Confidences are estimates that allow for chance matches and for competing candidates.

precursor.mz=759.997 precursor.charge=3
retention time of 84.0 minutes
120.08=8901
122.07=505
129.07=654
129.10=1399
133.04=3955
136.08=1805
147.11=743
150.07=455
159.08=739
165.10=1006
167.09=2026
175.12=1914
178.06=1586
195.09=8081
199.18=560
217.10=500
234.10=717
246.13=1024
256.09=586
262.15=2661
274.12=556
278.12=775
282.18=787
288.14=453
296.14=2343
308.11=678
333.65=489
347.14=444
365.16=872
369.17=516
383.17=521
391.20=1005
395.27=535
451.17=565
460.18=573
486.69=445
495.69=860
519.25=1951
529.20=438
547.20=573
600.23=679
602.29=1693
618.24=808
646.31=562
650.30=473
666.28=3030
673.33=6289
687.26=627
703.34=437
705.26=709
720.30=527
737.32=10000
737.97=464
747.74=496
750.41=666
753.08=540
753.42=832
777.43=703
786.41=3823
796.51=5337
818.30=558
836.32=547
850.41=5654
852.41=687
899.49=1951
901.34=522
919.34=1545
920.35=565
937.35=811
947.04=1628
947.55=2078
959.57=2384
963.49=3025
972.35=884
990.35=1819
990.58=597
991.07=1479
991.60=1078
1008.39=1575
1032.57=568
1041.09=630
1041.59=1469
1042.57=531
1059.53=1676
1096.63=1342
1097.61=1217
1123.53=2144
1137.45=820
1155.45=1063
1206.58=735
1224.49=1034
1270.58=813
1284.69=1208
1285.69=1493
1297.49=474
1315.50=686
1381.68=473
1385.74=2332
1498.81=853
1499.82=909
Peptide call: AGTDSDASMTAFC[+57.0215]LIAM[+15.9949]QESR, probability 0.99
Formula: C91H148N26O36S3
Monoisotopic mass: 2276.9712 Da
Backbone bonds with an ion: 16 of 20
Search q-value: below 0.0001
Neutral mass: 2276.969 Da
Peak identities: 175.12 [y1+], 262.15 [y2+], 391.20 [y3+], 519.25 [y4+], 666.28 [y5+], 333.65 [y5++], 737.32 [y6+], 369.17 [y6++], 850.41 [y7+], 963.49 [y8+], 1123.53 [y9+], 129.07 [b2+], 547.20 [b6+], 618.24 [b7+], 705.26 [b8+], 836.32 [b9+], 937.35 [b10+], 1008.39 [b11+], 1155.45 [b12+], 1315.50 [b13+], 602.29 [y5-CH4SO+], 673.33 [y6-CH4SO+], 720.30 [y6-NH3+], 786.41 [y7-CH4SO+], 899.49 [y8-CH4SO+], 1059.53 [y9-CH4SO+], 600.23 [b7-H2O+], 687.26 [b8-H2O+], 818.30 [b9-H2O+], 919.34 [b10-H2O+], 1137.45 [b12-H2O+], 1297.49 [b13-H2O+], 120.08 [imm F], 133.04 [imm C(cam)]

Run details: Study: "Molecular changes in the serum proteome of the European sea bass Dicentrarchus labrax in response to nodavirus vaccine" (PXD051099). The sample material stems from Dicentrarchus labrax. Sample conditions: material: blood serum. Digestion of the proteins employed trypsin. Source instrument: Orbitrap Exploris 480.